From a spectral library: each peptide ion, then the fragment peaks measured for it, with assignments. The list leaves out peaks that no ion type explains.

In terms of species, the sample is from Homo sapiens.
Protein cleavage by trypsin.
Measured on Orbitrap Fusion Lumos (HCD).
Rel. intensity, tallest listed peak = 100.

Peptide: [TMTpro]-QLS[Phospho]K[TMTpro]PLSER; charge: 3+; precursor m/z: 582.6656
158.093;4.12 <y1-NH3>
175.119;34.01 <y1>
298.176;2.27 <internal PLS>
304.162;3.39 <y2>
305.215;17.51 <whole tag>
374.168;3.23 <y3-NH3>
391.194;6.78 <y3>
405.279;5.41 <a1>
433.273;20.98 <b1>
517.320;6.38 <y6²⁺>
518.362;2.41 <a2>
524.344;31.23 <b4-H3PO4²⁺>
546.358;5.90 <b2>
550.007;100.00 <precursor-H3PO4³⁺>
551.831;2.43 <y7-H3PO4²⁺>
584.305;6.17 <y5-NH3>
601.331;27.42 <y5>
608.373;8.50 <y8-H3PO4²⁺>
615.379;7.85 <b3-H3PO4>
629.413;4.98 <b6-H3PO4²⁺>
672.929;2.92 <b7-H3PO4²⁺>
737.449;6.32 <b8-H3PO4²⁺>
873.497;2.32 <precursor²⁺>
1102.654;6.14 <y7-H3PO4>
1215.738;7.39 <y8-H3PO4>
ID confidence: 99%

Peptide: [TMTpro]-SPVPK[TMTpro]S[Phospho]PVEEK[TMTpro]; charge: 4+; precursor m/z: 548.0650
169.134;15.42 <internal PV-CO>
197.129;3.01 <internal PV>
226.164;2.38 <y1²⁺>
281.680;4.03 <y2-H2O²⁺>
305.215;17.85 <whole tag>
326.171;1.94 <internal PVE>
364.252;5.03 <a1>
392.247;100.00 <b1>
451.320;41.65 <y1>
453.267;1.70 <y5²⁺>
461.305;6.72 <a2>
471.289;3.16 <b2-H2O>
487.778;3.27 <y6-H3PO4²⁺>
489.300;3.98 <b2>
502.368;1.55 <internal PK[TMTpro]-CO>
530.363;93.31 <internal PK[TMTpro]>
559.366;7.67 <b5²⁺>
560.373;36.65 <a3>
562.352;6.76 <y2-H2O>
580.363;30.76 <y2>
588.368;76.27 <b3>
593.876;19.17 <b6-H3PO4²⁺>
642.402;2.26 <b7-H3PO4²⁺>
691.395;13.98 <b7²⁺>
691.936;3.05 <b8-H3PO4²⁺>
703.929;4.36 <y7-H3PO4²⁺>
709.406;46.04 <y3>
752.455;10.88 <y8-H3PO4²⁺>
790.463;1.31 <y4-H2O>
808.474;8.40 <y4>
905.527;2.29 <y5>
974.548;5.72 <y6-H3PO4>
ID confidence: 99%